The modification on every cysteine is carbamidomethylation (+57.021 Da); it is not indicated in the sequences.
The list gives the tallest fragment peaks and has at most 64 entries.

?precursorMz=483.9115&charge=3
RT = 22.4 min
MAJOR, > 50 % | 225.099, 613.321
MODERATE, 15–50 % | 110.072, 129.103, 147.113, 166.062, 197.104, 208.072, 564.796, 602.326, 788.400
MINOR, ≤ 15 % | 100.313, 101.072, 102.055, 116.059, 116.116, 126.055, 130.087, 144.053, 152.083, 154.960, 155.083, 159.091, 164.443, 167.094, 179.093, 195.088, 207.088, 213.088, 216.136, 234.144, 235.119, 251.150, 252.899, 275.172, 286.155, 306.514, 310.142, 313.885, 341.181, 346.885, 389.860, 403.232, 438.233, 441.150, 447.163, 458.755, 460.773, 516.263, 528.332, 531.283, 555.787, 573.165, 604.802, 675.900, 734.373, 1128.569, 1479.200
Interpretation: SHPPDKWAQGAGAK
Estimated confidence: 0.99
PTMs: none
Theoretical neutral mass: 1448.7161 Da
Matched intensity: 69%
Bond coverage: 10 of 13
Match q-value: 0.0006
Protein: E3 SUMO-protein ligase CBX4 (CBX4, O00257)
Taxon: Homo sapiens
Measured neutral mass: 1448.713 Da
Peak labels:
101.07 immonium Q
110.07 immonium H
129.10 y1-H2O
130.09 y1-NH3
147.11 y1
159.09 immonium W
197.10 a2
207.09 b2-H2O
213.09 internal-PD
225.10 b2
235.12 internal-HP
275.17 y3
310.14 internal-PPD
341.18 internal-PDK
403.23 y5
438.23 internal-PPDK
458.76 y9++
516.26 y10++
531.28 y6
555.79 y11-H2O++
564.80 y11++
602.33 y7
604.80 y12-NH3++
613.32 y12++
788.40 y8
1128.57 y11

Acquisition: Derived from Homo sapiens. For digestion, trypsin was used. Fragmentation: HCD; instrument: Q Exactive.